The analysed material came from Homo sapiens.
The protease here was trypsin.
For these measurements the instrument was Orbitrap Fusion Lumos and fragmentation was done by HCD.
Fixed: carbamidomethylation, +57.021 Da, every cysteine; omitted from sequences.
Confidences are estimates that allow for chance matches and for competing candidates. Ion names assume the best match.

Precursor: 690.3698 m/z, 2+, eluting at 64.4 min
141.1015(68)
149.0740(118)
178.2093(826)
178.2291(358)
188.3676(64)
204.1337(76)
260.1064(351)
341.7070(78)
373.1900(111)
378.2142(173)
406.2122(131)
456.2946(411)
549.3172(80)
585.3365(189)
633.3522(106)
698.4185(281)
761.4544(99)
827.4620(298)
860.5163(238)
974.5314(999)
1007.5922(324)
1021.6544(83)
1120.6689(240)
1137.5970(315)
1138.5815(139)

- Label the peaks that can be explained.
  - 456.2946: y4
- 585.3365: y5 +E
- 698.4185: y6 +L
- 827.4620: y7 +E
- 974.5314: y8 +F
- 1137.5970: y9 +Y
- 406.2122: b2 +K[+114.0429]Y
- 378.2142: a2

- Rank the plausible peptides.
    K[+114.0429]YFELEPLAR: confident, 99%

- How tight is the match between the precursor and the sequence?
  A theoretical m/z of 690.3695 puts the error at +0.4 ppm.

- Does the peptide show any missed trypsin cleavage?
  It has none.

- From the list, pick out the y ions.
  y4, y5, y6, y7, y8 and y9.